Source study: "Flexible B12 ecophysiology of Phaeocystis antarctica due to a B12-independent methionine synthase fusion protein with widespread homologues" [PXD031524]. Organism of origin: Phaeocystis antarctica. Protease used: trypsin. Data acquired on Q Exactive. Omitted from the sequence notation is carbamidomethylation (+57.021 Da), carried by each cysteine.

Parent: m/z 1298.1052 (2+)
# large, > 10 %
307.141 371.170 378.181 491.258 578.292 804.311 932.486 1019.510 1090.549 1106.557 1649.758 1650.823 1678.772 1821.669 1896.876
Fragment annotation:
  307.141 y2
  378.181 y3
  491.258 y4
  578.292 y5
  932.486 y9
  1019.510 y10
  1090.549 y11
  1649.758 y17
  1896.876 y19
  371.170 int. CPL
Rank 1: LTNCPLSCGSCAALASPSGLSLACK
Assignment confidence: 0.90
Other contenders: none found
Chemical formula: C105H179N31O37S4
Precursor mass error: -0.1 ppm
Bond coverage: 9 of 24
Protein: ShKT domain-containing protein (PANT1444_LOCUS8995, A0A7S0EJK6)
Location: 172-196
Species: Phaeocystis antarctica
Specificity: one end was not made by the enzyme
Residues whose order the peaks leave open: L1-L6, S7-C8, G9-L14, P17-L20, C24-K25